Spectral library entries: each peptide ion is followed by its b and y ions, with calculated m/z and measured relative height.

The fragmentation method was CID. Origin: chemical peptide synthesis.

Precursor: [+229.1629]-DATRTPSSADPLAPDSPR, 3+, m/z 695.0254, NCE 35
345.197 (20) = b1
359.204 (100) = y3
558.796 (20) = b9²⁺
571.283 (30) = y5
616.309 (999) = b10²⁺
642.321 (20) = y6
664.836 (10) = b11²⁺
673.383 (30) = b4
721.378 (40) = b12²⁺
756.896 (100) = b13²⁺
852.457 (410) = y8
862.936 (230) = b15²⁺
869.940 (20) = y17²⁺
906.452 (10) = b16²⁺
1231.612 (20) = b10

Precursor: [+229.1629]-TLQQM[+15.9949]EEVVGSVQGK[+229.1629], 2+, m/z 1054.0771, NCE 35
331.218 (54) = b1
376.276 (608) = y1
433.297 (261) = y2
444.302 (141) = b2
561.356 (315) = y3
566.332 (326) = y9²⁺
572.361 (195) = b3
630.854 (11) = y10²⁺
660.424 (163) = y4
700.419 (261) = b4
747.456 (119) = y5
804.478 (999) = y6
832.430 (43) = y13²⁺
847.455 (43) = b5
888.972 (43) = y14²⁺
903.546 (565) = y7
976.497 (185) = b6
1002.615 (271) = y8
1105.540 (185) = b7
1131.657 (141) = y9
1204.608 (304) = b8
1260.700 (119) = y10
1303.677 (282) = b9
1360.698 (65) = b10
1407.735 (119) = y11
1447.730 (54) = b11
1535.794 (109) = y12
1546.798 (43) = b12
1663.852 (87) = y13
1674.857 (65) = b13
1731.878 (43) = b14
1776.936 (43) = y14

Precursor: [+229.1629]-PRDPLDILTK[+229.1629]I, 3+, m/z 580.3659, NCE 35
242.166 (21) = b2²⁺
245.184 (10) = y2²⁺
295.707 (42) = y3²⁺
299.679 (354) = b3²⁺
348.206 (10) = b4²⁺
352.249 (21) = y4²⁺
404.748 (52) = b5²⁺
408.791 (31) = y5²⁺
462.261 (999) = b6²⁺
466.305 (73) = y6²⁺
483.324 (31) = b2
489.360 (125) = y2
518.803 (323) = b7²⁺
522.847 (94) = y7²⁺
575.345 (21) = b8²⁺
590.407 (198) = y3
598.351 (83) = b3
625.869 (62) = b9²⁺
703.492 (114) = y4
804.498 (52) = b10²⁺
808.488 (10) = b5
816.576 (250) = y5
923.515 (42) = b6
931.603 (31) = y6
1036.599 (21) = b7
1141.739 (114) = y8

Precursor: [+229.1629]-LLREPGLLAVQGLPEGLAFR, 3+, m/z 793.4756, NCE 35
282.169 (10) = y5²⁺
306.723 (10) = b3²⁺
322.187 (20) = y2
343.254 (60) = b1
371.245 (40) = b4²⁺
393.224 (40) = y3
395.216 (90) = y7²⁺
448.282 (70) = b6²⁺
456.338 (30) = b2
480.269 (10) = y9²⁺
504.824 (120) = b7²⁺
506.309 (30) = y4
544.298 (20) = y10²⁺
561.366 (380) = b8²⁺
563.330 (559) = y5
593.833 (10) = y11²⁺
596.884 (999) = b9²⁺
612.439 (30) = b3
629.351 (30) = y12²⁺
646.419 (40) = b10²⁺
685.893 (50) = y13²⁺
692.373 (110) = y6
710.448 (759) = b11²⁺
738.959 (899) = b12²⁺
741.482 (100) = b4
742.435 (60) = y14²⁺
770.946 (120) = y15²⁺
789.425 (80) = y7
795.501 (20) = b13²⁺
819.472 (50) = y16²⁺
838.535 (40) = b5
844.027 (50) = b14²⁺
883.994 (20) = y17²⁺
895.556 (50) = b6
902.509 (120) = y8
908.548 (240) = b15²⁺
937.059 (70) = b16²⁺
959.531 (619) = y9
962.044 (50) = y18²⁺
993.601 (60) = b17²⁺
1008.640 (110) = b7
1018.586 (90) = y19²⁺
1029.120 (50) = b18²⁺
1087.589 (320) = y10
1102.654 (90) = b19²⁺
1121.724 (100) = b8
1186.658 (120) = y11
1192.761 (140) = b9
1257.695 (50) = y12
1291.830 (120) = b10
1419.889 (20) = b11
1476.910 (30) = b12
1589.994 (50) = b13
1637.937 (20) = y16

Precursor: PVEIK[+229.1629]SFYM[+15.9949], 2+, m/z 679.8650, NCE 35
197.128 (40) = b2
326.171 (310) = b3
329.117 (689) = y2
398.760 (210) = b5²⁺
439.255 (130) = b4
442.276 (60) = b6²⁺
460.741 (20) = y5²⁺
476.185 (150) = y3
515.810 (220) = b7²⁺
517.283 (40) = y6²⁺
563.217 (370) = y4
581.804 (330) = y7²⁺
597.342 (999) = b8²⁺
631.339 (60) = y8²⁺
796.513 (949) = b5
883.545 (270) = b6
920.475 (509) = y5
1030.613 (929) = b7
1033.559 (300) = y6
1162.602 (260) = y7
1193.677 (210) = b8
1261.670 (20) = y8

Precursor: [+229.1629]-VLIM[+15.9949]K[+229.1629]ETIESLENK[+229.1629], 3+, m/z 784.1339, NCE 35
329.239 (333) = b1
376.276 (333) = y1
442.323 (333) = b2
490.319 (666) = y2
619.361 (666) = y3
645.399 (333) = b7²⁺
702.442 (666) = b4
732.445 (666) = y4
766.462 (999) = b9²⁺
809.978 (666) = b10²⁺
819.477 (999) = y5
866.520 (666) = b11²⁺
898.497 (666) = y11²⁺
931.041 (333) = b12²⁺
948.520 (666) = y6
1011.581 (666) = y13²⁺
1061.604 (666) = y7

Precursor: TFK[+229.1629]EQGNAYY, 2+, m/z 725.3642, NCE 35
345.145 (153) = y2
416.182 (10) = y3
432.245 (10) = b5²⁺
517.777 (41) = b7²⁺
530.225 (20) = y4
553.296 (194) = b8²⁺
587.246 (20) = y5
601.306 (41) = y8²⁺
606.381 (112) = b3
634.827 (999) = b9²⁺
674.840 (20) = y9²⁺
715.305 (71) = y6
735.424 (102) = b4
844.347 (51) = y7
863.482 (133) = b5
920.504 (51) = b6
1034.547 (82) = b7
1105.584 (245) = b8
1201.605 (20) = y8

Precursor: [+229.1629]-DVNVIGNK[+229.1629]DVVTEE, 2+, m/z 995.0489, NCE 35
345.197 (285) = b1
444.266 (71) = b2
558.308 (178) = b3
649.895 (214) = b8²⁺
657.377 (214) = b4
707.409 (999) = b9²⁺
716.398 (71) = y11²⁺
756.943 (571) = b10²⁺
770.461 (250) = b5
773.420 (71) = y12²⁺
806.477 (642) = b11²⁺
822.954 (143) = y13²⁺
827.482 (71) = b6
857.001 (143) = b12²⁺
921.522 (535) = b13²⁺
941.525 (357) = b7
1048.572 (36) = y7
1162.615 (36) = y8
1219.637 (285) = y9
1298.783 (36) = b8
1332.721 (143) = y10
1413.810 (36) = b9
1545.832 (71) = y12
1644.901 (107) = y13

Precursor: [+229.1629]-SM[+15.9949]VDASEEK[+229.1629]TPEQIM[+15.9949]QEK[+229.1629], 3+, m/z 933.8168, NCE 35
678.333 (500) = b4
726.376 (500) = b9²⁺
776.900 (999) = b10²⁺
853.482 (250) = y10²⁺
889.948 (500) = b12²⁺
893.496 (250) = y5
1010.519 (250) = b14²⁺
1061.559 (999) = y14²⁺
1212.587 (500) = b17²⁺
1247.650 (500) = y8

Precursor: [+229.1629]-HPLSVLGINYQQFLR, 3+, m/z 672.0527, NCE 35
288.203 (50) = y2
289.187 (60) = b3²⁺
332.703 (50) = b4²⁺
346.198 (10) = y5²⁺
367.229 (70) = b1
382.237 (130) = b5²⁺
427.730 (20) = y6²⁺
435.271 (70) = y3
438.779 (170) = b6²⁺
467.290 (549) = b7²⁺
484.751 (30) = y7²⁺
523.832 (130) = b8²⁺
541.293 (80) = y8²⁺
563.330 (150) = y4
569.804 (40) = y9²⁺
577.366 (60) = b3
580.853 (200) = b9²⁺
626.346 (999) = y10²⁺
662.385 (430) = b10²⁺
664.398 (40) = b4
691.389 (150) = y5
719.396 (30) = y12²⁺
726.414 (180) = b11²⁺
763.466 (100) = b5
775.938 (10) = y13²⁺
790.443 (140) = b12²⁺
824.464 (40) = y14²⁺
854.452 (150) = y6
863.978 (150) = b13²⁺
876.550 (100) = b6
920.520 (350) = b14²⁺
933.572 (70) = b7
968.495 (200) = y7
1046.656 (40) = b8
1081.579 (40) = y8
1138.600 (120) = y9